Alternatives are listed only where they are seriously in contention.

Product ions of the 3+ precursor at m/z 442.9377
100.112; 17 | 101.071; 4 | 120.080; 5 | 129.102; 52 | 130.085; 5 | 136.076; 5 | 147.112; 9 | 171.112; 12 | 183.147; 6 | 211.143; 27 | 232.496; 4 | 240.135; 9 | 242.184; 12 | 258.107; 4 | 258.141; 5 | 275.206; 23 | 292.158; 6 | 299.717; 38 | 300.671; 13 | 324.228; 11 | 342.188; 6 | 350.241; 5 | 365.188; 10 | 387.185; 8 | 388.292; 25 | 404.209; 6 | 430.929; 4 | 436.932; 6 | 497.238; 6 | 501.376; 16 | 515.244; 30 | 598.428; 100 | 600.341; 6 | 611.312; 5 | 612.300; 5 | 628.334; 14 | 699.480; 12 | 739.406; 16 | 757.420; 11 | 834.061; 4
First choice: [+42.0106]-SKEQLTPLIKK
Estimated confidence: near certain
Formula: C60H107N15O18
Calculated mass: 1325.7919 Da
Explained intensity: 78%
Bonds covered: 9 of 10
From protein: Apolipoprotein A-II (APOA2, P02652)
Position in protein: 68-78
Taxon: Homo sapiens
Identified fragments: 147.11 (y1) | 275.21 (y2) | 388.29 (y3) | 501.38 (y4) | 598.43 (y5) | 299.72 (y5²⁺) | 699.48 (y6) | 350.24 (y6²⁺) | 258.14 (b2) | 387.19 (b3) | 515.24 (b4) | 628.33 (b5) | 365.19 (b6²⁺) | 129.10 (y1-H2O) | 130.09 (y1-NH3) | 240.14 (b2-H2O) | 497.24 (b4-H2O) | 436.93 (p-H2O³⁺) | 183.15 (PL-CO internal) | 211.14 (PL internal) | 242.18 (IK internal) | 258.11 (EQ internal) | 324.23 (PLI internal) | 101.07 (imm. Q)

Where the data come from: Sample source (organism): Homo sapiens. Cleavage enzyme: trypsin. Fragmented by HCD.